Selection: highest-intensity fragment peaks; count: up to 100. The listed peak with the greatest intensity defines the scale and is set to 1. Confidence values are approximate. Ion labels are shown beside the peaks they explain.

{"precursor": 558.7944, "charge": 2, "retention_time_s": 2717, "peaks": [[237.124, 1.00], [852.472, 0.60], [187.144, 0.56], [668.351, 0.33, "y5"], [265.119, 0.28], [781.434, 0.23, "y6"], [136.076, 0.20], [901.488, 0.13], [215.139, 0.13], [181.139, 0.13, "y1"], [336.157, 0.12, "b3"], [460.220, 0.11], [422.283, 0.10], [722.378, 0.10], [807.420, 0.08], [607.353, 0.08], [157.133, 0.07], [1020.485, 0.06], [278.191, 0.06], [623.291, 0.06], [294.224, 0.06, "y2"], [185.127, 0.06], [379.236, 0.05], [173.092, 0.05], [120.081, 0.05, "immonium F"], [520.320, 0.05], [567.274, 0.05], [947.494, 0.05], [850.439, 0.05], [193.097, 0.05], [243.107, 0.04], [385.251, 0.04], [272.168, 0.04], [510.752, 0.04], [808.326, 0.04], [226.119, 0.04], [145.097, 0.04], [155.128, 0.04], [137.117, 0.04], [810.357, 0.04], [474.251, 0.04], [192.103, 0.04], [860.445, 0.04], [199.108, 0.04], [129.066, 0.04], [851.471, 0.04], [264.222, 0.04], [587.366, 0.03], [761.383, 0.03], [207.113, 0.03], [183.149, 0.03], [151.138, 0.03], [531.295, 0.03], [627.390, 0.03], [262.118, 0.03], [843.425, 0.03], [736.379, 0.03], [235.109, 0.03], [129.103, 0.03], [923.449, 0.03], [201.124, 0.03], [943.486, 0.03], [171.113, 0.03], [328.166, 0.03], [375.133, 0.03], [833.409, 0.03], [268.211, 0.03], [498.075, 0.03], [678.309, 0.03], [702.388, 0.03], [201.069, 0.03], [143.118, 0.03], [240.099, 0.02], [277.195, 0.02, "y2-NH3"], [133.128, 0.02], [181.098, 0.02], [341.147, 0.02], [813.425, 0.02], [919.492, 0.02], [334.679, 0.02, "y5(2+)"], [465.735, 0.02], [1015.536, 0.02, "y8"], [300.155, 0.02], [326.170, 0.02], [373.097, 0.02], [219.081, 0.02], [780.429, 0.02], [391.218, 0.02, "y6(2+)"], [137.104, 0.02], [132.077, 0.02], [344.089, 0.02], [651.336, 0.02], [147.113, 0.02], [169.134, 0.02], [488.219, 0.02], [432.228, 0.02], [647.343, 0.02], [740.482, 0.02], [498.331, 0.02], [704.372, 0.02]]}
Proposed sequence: TSFLENMIR[+6.0201] (confidence 40%); alternatively another sequence or form (confidence 60%)

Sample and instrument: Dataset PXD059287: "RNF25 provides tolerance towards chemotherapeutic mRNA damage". The sample was taken from Homo sapiens. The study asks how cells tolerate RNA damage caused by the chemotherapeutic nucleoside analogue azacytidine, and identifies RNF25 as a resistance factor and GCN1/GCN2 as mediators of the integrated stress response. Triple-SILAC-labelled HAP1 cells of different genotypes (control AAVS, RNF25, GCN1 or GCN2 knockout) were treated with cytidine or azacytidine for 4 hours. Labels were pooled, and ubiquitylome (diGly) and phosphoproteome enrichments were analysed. Sample conditions: strain: HAP1; material: cells; dose: 5 µM; time: 4 hours; extract: diGly (ubiquitin remnant) peptide enrichment. Digestion: trypsin. The fragmentation method was HCD, and the measurements were made on Q Exactive Plus.